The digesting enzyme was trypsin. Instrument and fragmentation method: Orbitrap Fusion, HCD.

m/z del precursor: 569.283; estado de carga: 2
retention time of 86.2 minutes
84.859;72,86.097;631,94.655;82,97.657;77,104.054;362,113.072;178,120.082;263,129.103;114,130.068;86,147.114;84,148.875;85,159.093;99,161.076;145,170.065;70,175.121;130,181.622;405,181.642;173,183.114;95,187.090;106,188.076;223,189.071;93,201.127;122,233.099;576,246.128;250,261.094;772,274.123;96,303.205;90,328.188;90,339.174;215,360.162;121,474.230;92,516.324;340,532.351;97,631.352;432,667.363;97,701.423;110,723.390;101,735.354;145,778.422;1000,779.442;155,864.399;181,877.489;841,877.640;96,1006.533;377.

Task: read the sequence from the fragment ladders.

Precursor: m/z 569.283; charge: 2+; neutral mass: 1136.551 Da.

y ladder from the C-terminus, baseline water + proton = 19.018:
y1 175.121: +156.103 = R
y 516.324: +341.203 = unidentified residues
y 631.352: +115.028 = D
y 778.422: +147.070 = F
y 877.489: +99.067 = V
y 1006.533: +129.044 = E
Beyond the last y ion, up to the whole peptide (MH+): 131.03 = M

Series: b; read from: N-terminus; start: a proton (1.007):
b2 261.094: +260.087 = perhaps E + M (order unknown)
b3 360.162: +99.068 = V

Together the steps give MEVFD{341.203}R, with each open stretch written as its mass.

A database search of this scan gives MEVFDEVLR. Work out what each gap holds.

341.203 = EVL (calculated 341.195)
Peptide mass: 1136.554 Da (calculated).

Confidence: very high, 99%
Annotated peaks: 175.121 (y1 +R) | 516.324 (y4 +EVL) | 631.352 (y5 +D) | 778.422 (y6 +F) | 877.489 (y7 +V) | 1006.533 (y8 +E) | 261.094 (b2 +ME) | 360.162 (b3 +V) | 233.099 (a2) | 86.097 (Imm-L/I) | 104.054 (Imm-M) | 120.082 (Imm-F)